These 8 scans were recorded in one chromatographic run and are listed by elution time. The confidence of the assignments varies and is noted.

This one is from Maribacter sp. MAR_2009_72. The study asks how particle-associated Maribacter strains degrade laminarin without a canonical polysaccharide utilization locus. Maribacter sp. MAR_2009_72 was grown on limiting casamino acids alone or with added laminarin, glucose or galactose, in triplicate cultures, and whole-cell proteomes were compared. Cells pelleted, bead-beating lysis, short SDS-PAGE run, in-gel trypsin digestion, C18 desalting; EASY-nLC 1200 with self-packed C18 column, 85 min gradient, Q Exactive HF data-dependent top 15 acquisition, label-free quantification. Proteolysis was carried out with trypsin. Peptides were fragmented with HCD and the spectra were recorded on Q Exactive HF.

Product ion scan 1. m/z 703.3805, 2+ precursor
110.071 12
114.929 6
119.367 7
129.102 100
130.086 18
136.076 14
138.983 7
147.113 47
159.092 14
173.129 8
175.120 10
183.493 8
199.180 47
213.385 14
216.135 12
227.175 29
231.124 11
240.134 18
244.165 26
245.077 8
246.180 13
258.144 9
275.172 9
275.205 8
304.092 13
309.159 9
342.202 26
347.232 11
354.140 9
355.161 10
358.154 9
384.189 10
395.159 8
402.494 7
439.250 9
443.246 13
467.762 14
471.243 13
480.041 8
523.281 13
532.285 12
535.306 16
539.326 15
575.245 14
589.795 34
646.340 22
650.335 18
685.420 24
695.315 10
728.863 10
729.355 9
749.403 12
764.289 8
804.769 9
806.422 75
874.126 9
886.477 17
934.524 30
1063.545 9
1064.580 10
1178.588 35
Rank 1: ILDEKGVDSTTVK at M+1 - 99%
PTMs: none
Fragment annotation: 147.113 y1, 246.180 y2, 347.232 y3, 535.306 y5, 650.335 y6, 749.403 y7, 806.422 y8, 934.524 y9, 467.762 y9++, 532.285 y10++, 1178.588 y11, 589.795 y11++, 646.340 y12++, 227.175 b2, 342.202 b3, 471.243 b4, 129.102 y1-H2O, 130.086 y1-NH3, 523.281 y10-H2O++, 199.180 a2, 443.246 a4, 240.134 int. EK-H2O, 245.077 int. DE, 258.144 int. EK

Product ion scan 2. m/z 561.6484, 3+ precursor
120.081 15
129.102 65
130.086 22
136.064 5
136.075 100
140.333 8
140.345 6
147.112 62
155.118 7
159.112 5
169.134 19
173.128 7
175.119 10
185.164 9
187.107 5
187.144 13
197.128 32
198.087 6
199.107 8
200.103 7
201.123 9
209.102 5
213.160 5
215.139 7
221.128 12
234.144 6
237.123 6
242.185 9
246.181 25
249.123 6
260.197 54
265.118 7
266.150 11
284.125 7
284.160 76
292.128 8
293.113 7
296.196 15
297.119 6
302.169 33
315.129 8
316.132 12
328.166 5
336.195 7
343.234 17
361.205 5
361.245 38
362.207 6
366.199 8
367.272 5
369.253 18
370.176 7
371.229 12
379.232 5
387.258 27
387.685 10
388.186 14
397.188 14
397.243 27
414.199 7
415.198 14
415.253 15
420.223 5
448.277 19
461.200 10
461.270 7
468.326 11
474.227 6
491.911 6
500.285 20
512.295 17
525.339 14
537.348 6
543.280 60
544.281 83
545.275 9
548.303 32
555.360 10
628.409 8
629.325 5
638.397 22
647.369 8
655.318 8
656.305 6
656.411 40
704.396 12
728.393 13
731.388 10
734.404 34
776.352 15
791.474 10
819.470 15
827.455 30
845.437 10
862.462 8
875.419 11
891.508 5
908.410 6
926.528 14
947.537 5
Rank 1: RVIVSTYQSVSGTGVK at M+2 - 99%
PTMs: none
Fragment annotation: 147.112 y1, 246.181 y2, 461.270 y5, 548.303 y6, 647.369 y7, 734.404 y8, 862.462 y9, 468.326 b4, 555.360 b5, 656.411 b6, 819.470 b7, 947.537 b8, 129.102 y1-H2O, 130.086 y1-NH3, 845.437 y9-NH3, 120.081 b2-NH3++, 537.348 b5-H2O, 638.397 b6-H2O, 628.409 a6, 791.474 a7, 136.075 imm(Y)

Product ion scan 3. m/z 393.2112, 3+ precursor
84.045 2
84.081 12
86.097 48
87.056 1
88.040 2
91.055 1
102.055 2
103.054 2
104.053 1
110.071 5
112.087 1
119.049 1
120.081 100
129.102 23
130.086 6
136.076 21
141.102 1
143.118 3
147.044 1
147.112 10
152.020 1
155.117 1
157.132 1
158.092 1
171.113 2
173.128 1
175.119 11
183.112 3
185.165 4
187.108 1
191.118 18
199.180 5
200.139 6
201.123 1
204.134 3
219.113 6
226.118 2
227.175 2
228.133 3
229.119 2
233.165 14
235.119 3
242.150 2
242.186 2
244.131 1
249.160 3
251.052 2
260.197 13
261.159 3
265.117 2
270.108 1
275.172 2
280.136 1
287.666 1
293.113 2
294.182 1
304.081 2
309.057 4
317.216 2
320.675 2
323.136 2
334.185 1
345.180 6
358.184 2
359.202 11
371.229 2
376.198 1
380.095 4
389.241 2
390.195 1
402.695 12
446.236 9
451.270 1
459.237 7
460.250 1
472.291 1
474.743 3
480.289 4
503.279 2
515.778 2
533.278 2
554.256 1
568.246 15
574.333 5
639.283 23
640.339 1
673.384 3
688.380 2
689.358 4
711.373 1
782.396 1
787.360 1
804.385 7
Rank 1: FLLN(deam)DKSPSR - 99%
PTMs: deamidation on N4
Fragment annotation: 175.119 y1, 359.202 y3, 446.236 y4, 574.333 y5, 287.666 y5++, 689.358 y6, 345.180 y6++, 804.385 y7, 402.695 y7++, 459.237 y8++, 515.778 y9++, 261.159 b2, 158.092 y1-NH3, 787.360 y7-NH3, 358.184 b6-NH3++, 233.165 a2, 199.180 int. LL-CO, 201.123 int. LN(deam)-CO, 227.175 int. LL, 229.119 int. LN(deam), 244.131 int. DK, 84.081 imm(K-NH3), 86.097 imm(L/I), 88.040 imm(D), 112.087 imm(R-NH3), 120.081 imm(F)

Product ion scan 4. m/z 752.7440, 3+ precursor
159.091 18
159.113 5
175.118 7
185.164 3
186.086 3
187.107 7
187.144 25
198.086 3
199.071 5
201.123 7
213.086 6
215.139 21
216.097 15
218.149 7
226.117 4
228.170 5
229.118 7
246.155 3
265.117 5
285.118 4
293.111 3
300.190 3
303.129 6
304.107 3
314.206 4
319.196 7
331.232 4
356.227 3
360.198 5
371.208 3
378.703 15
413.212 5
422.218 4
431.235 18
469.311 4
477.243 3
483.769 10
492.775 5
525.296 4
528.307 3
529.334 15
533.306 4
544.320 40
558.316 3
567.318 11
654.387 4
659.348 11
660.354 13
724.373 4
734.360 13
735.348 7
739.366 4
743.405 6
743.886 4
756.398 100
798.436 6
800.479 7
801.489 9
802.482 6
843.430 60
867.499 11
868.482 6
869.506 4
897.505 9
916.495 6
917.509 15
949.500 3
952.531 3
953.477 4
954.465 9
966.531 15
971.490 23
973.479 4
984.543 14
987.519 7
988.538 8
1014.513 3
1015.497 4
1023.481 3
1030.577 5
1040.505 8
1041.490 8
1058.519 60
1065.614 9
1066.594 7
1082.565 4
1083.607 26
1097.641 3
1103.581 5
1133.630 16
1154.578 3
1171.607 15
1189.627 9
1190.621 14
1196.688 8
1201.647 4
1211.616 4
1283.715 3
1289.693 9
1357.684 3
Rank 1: VKQINASGVSVISQSPDIANAR at M+2 - 99%
PTMs: none
Fragment annotation: 175.118 y1, 246.155 y2, 360.198 y3, 431.235 y4, 544.320 y5, 659.348 y6, 756.398 y7, 378.703 y7++, 843.430 y8, 422.218 y8++, 971.490 y9, 1058.519 y10, 1171.607 y11, 1357.684 y13, 228.170 b2, 356.227 b3, 469.311 b4, 654.387 b6, 798.436 b8, 897.505 b9, 984.543 b10, 492.775 b10++, 1083.607 b11, 1196.688 b12, 1283.715 b13, 739.366 y7-NH3, 413.212 y8-H2O++, 953.477 y9-H2O, 954.465 y9-NH3, 477.243 y9-H2O++, 1040.505 y10-H2O, 1041.490 y10-NH3, 1154.578 y11-NH3, 966.531 b10-H2O, 483.769 b10-H2O++, 1065.614 b11-H2O, 1066.594 b11-NH3, 533.306 b11-H2O++, 159.113 int. VS-CO, 186.086 int. NA, 187.107 int. VS, 198.086 int. SQ-H2O, 201.123 int. IS, 213.086 int. PD, 216.097 int. SQ, 229.118 int. DI, 285.118 int. SQS-H2O, 300.190 int. SVI, 303.129 int. SQS, 660.354 y6 13C

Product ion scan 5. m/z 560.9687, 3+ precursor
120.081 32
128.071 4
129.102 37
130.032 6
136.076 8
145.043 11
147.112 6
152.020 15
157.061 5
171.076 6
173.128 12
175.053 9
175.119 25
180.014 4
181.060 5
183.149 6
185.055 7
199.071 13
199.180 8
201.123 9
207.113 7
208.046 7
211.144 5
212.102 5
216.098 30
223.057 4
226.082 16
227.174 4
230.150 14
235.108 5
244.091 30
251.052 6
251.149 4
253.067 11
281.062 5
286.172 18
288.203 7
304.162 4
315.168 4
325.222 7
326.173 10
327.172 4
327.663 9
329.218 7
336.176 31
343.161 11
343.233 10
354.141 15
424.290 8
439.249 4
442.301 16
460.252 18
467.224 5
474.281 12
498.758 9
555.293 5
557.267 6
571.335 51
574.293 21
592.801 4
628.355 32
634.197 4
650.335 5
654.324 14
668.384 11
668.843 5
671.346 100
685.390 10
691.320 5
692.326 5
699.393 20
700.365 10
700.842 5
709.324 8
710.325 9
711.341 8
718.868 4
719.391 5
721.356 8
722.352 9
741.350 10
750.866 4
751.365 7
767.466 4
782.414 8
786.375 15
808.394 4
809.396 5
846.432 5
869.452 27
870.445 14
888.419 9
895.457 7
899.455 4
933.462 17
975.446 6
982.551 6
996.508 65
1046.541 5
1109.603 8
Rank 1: no reliable match

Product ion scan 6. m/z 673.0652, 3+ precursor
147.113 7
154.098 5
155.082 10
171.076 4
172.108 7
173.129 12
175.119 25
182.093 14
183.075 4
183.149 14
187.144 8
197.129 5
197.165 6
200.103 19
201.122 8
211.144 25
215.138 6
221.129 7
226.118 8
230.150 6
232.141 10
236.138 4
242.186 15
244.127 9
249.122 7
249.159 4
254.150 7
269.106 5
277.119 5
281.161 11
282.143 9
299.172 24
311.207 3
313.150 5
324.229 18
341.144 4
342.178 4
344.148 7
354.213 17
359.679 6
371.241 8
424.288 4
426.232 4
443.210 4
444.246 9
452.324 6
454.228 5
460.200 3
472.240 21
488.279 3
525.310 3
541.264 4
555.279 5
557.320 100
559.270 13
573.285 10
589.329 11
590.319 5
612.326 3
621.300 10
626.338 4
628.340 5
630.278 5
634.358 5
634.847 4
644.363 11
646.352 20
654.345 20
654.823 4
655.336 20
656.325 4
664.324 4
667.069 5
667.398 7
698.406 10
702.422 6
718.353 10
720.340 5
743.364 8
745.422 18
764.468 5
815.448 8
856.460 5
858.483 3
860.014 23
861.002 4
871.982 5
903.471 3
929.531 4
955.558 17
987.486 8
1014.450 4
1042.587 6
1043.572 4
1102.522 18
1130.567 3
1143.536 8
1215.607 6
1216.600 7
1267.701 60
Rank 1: QAVPLLKPQSPIVGTGLE(me)R - 85%; else other - 15%
PTMs: methylation on E18
Fragment annotation: 175.119 y1, 488.279 y4, 589.329 y5, 646.352 y6, 745.422 y7, 955.558 y9, 1042.587 y10, 1267.701 y12, 634.358 y12++, 698.406 y13++, 860.014 y16++, 200.103 b2, 299.172 b3, 628.340 y6-H2O, 182.093 b2-H2O, 183.075 b2-NH3, 281.161 b3-H2O, 282.143 b3-NH3, 172.108 a2, 667.069 precursor-H2O+++, 667.398 precursor-NH3+++, 313.150 int. PQS, 324.229 int. PLL, 354.213 int. KPQ, 452.324 int. PLLK

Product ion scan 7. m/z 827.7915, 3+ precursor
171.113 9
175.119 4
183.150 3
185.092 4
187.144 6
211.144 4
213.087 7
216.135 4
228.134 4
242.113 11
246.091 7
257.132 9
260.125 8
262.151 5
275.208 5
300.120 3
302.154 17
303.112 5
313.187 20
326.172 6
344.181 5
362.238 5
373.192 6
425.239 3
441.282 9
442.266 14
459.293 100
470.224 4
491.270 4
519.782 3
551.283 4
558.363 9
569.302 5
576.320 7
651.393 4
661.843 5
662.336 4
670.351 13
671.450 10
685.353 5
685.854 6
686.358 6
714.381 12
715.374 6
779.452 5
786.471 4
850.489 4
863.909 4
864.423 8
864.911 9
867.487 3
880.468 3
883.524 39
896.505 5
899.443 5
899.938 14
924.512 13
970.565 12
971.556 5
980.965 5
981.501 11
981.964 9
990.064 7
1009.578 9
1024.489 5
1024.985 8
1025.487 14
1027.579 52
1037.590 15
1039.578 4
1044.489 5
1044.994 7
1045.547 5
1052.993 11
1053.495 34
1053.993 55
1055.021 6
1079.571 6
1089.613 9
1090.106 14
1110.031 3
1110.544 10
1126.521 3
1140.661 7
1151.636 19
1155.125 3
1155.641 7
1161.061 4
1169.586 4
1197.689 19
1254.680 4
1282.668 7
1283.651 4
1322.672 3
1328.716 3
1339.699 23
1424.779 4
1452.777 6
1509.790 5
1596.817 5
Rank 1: GLMAQGRPIINMGIGSPDLVPSKK at M+2 - 99%
PTMs: none
Fragment annotation: 275.208 y2, 362.238 y3, 459.293 y4, 558.363 y5, 671.450 y6, 786.471 y7, 883.524 y8, 442.266 y8++, 970.565 y9, 1027.579 y10, 1140.661 y11, 1197.689 y12, 1328.716 y13, 990.064 y19++, 1089.613 y21++, 1155.125 y22++, 171.113 b2, 302.154 b3, 373.192 b4, 714.381 b7, 924.512 b9, 1037.590 b10, 1151.636 b11, 576.320 b11++, 1282.668 b12, 1339.699 b13, 670.351 b13++, 1452.777 b14, 1509.790 b15, 1596.817 b16, 441.282 y4-H2O, 1009.578 y10-H2O, 1424.779 y14-H2O, 1322.672 b13-NH3, 661.843 b13-NH3++, 1254.680 a12, 183.150 int. PI-CO, 185.092 int. SP, 211.144 int. PI, 213.087 int. PD, 216.135 int. SK, 228.134 int. IN, 242.113 int. GSP, 246.091 int. NM, 300.120 int. SPD, 303.112 int. NMG, 313.187 int. PSK, 326.172 int. PDL, 425.239 int. PDLV, 1090.106 y21++ 13C

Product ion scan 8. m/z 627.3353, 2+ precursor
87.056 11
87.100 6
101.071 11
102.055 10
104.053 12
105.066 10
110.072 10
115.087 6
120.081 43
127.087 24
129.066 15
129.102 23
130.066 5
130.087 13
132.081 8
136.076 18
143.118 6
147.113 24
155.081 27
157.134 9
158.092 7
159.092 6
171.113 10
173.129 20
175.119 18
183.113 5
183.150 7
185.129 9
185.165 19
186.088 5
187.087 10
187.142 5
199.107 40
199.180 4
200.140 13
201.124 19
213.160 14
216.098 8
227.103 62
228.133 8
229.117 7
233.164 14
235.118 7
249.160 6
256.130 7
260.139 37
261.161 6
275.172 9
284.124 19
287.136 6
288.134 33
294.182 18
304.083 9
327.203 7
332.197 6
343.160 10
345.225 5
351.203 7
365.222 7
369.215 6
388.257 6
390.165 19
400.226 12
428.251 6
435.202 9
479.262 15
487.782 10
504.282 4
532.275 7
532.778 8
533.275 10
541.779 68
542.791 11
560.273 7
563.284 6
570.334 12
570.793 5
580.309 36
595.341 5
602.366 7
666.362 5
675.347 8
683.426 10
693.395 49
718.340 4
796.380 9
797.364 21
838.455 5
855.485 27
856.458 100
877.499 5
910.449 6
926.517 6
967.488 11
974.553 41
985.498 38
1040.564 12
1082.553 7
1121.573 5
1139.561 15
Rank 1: LGPEYLTNAFK at M+1 - 99%
PTMs: none
Fragment annotation: 147.113 y1, 294.182 y2, 365.222 y3, 479.262 y4, 580.309 y5, 693.395 y6, 856.458 y7, 985.498 y8, 1082.553 y9, 541.779 y9++, 171.113 b2, 560.273 b5, 129.102 y1-H2O, 130.087 y1-NH3, 563.284 y5-NH3, 838.455 y7-H2O, 967.488 y8-H2O, 532.778 y9-H2O++, 1121.573 y10-H2O, 143.118 a2, 532.275 a5, 284.124 int. GPE, 287.136 int. TNA, 390.165 int. PEY, 718.340 int. PEYLTN, 87.056 imm(N), 102.055 imm(E), 120.081 imm(F), 136.076 imm(Y), 533.275 y9-H2O++ 13C